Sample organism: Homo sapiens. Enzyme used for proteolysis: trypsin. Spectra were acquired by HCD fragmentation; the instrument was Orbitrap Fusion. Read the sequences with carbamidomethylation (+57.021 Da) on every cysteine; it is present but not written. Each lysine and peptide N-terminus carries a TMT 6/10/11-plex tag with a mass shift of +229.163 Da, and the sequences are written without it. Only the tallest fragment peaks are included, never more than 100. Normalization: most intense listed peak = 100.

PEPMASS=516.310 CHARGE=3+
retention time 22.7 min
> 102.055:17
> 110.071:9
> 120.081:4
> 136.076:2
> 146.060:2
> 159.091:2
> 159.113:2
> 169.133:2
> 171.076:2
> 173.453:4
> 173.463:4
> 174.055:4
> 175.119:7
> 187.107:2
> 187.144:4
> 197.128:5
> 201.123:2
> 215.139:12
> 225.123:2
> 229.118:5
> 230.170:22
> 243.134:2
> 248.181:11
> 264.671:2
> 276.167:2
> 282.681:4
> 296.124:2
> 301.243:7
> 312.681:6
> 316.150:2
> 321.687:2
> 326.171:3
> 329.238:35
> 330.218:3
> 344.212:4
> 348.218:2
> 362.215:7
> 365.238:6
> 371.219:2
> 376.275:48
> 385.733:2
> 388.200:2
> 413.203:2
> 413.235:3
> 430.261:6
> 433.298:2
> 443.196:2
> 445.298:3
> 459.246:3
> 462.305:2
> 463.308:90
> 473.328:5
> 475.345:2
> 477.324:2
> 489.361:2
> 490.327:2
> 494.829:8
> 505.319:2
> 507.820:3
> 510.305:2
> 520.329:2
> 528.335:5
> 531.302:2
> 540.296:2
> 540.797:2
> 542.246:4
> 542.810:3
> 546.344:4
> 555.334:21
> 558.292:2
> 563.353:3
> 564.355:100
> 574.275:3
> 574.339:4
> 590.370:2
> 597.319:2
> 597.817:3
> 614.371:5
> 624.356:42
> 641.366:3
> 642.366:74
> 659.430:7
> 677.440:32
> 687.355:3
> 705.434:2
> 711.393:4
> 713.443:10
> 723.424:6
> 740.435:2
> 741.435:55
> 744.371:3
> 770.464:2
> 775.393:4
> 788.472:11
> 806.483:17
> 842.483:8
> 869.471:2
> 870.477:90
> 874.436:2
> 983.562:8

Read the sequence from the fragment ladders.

The precursor sits at m/z 516.310 with charge 3+, so the neutral mass is 1545.908 Da.

y-ion ladder, read starting at the C-terminus, from H2O plus a proton (19.018):
y1 376.275: +357.257 = K(+229.16)
y2 463.308: +87.033 = S
y3 564.355: +101.047 = T
y4 677.440: +113.085 = L/I
y5 806.483: +129.043 = E
Mass difference, last y ion to MH+: 740.43 = a gap, left open

b series, N-terminal residue first, counted from a proton (1.007):
b1 329.238: +328.231 = V with the terminal +229.16
b3 555.334: +226.096 = a gap (could be E + P, in either order)
b4 642.366: +87.032 = S
b5 741.435: +99.069 = V
b6 870.477: +129.042 = E
b7 983.562: +113.085 = L/I
Last b ion to whole peptide (MH+, less water): 545.34 = a gap, left open

Combined: V{226.096}SVELTSK. These steps give only the mass of each gap. I and L are not distinguished.

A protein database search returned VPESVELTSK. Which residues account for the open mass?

226.096 Da is PE, whose residues add up to 226.095.
The whole peptide comes to 1545.902 Da, against 1545.908 measured.

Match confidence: 0.99
What each peak is: immonium E (102.055) | internal SV-CO (159.113) | internal SV (187.107) | internal LT-CO (187.144) | internal LT-H2O (197.128) | internal VE-CO (201.123) | internal LT (215.139) | internal EL-H2O (225.123) | internal VE (229.118) | whole tag (230.170) | internal EL (243.134) | y3++ (282.681) | a1 (301.243) | internal ESV (316.150) | b1 (329.238) | y4-H2O++ (330.218) | y1 (376.275) | internal PESV (413.203) | y2-H2O (445.298) | y2 (463.308) | p-H2O+++ (510.305) | internal PESVE (542.246) | y3-H2O (546.344) | b3 (555.334) | y3 (564.355) | a4 (614.371) | b4-H2O (624.356) | b4 (642.366) | y4-H2O (659.430) | y4 (677.440) | a5 (713.443) | b5-H2O (723.424) | b5 (741.435) | y5-H2O (788.472) | y5 (806.483) | a6 (842.483) | b6 (870.477) | b7 (983.562)